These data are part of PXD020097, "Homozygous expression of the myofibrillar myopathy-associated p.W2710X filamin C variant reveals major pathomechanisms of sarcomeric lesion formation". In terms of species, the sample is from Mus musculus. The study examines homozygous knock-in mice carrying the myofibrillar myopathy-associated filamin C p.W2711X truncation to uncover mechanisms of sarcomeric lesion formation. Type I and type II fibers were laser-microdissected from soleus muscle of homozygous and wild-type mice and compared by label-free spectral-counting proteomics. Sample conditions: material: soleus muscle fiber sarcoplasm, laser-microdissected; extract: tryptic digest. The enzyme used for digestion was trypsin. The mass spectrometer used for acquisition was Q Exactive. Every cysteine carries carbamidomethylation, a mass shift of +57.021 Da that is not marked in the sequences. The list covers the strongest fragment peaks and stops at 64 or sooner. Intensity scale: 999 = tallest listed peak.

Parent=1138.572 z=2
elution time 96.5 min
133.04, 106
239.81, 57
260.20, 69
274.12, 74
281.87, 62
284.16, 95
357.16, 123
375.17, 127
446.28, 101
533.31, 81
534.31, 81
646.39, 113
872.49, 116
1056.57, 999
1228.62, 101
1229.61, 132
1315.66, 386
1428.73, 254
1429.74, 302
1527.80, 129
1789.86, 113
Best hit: TLCLTCVISGDPSPEISWLK 0.99
Mods: only the fixed ones
Intensity explained: 89%
Backbone bonds with an ion: 11 of 19
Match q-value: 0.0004
Protein match: Myomesin-3 (Myom3, A2ABU4)
Precursor neutral mass: 2275.129 Da
Residues the ladder does not order: T1-C3, L4-C6, G10-D11, P12-S13, P14-E15, L19-K20
Fragment matches:
y2: 260.20
y3: 446.28
y4: 533.31
y5: 646.39
y7: 872.49
y9: 1056.57
y11: 1228.62
y12: 1315.66
y13: 1428.73
y14: 1527.80
b3: 375.17
b3-H2O: 357.16
internal LC: 274.12
imm. C(cam): 133.04
y11 M+1: 1229.61
y13 M+1: 1429.74